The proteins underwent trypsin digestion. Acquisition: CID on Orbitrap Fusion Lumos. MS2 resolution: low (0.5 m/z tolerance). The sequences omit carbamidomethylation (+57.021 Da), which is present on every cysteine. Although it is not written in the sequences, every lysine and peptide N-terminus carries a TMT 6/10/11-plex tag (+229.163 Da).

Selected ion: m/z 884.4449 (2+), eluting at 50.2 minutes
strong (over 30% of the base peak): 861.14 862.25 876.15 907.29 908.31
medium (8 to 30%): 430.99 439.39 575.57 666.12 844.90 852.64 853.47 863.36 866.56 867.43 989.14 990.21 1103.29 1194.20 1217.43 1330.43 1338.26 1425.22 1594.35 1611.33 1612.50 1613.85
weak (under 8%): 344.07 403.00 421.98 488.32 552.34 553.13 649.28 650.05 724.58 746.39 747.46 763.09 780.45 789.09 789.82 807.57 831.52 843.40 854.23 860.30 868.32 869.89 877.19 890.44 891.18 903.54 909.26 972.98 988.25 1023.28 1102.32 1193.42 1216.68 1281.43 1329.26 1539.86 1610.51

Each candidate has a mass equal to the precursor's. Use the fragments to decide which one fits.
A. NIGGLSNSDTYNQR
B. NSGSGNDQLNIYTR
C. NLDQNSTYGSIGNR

B, NSGSGNDQLNIYTR.

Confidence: very high, 99%
Annotation: y5 666.12; y7 907.29; y10 1193.42; b1 344.07; b2 430.99; b7 861.14; b8 989.14; b9 1102.32; y3-NH3 421.98; a2 403.00; parent-NH3++ 876.15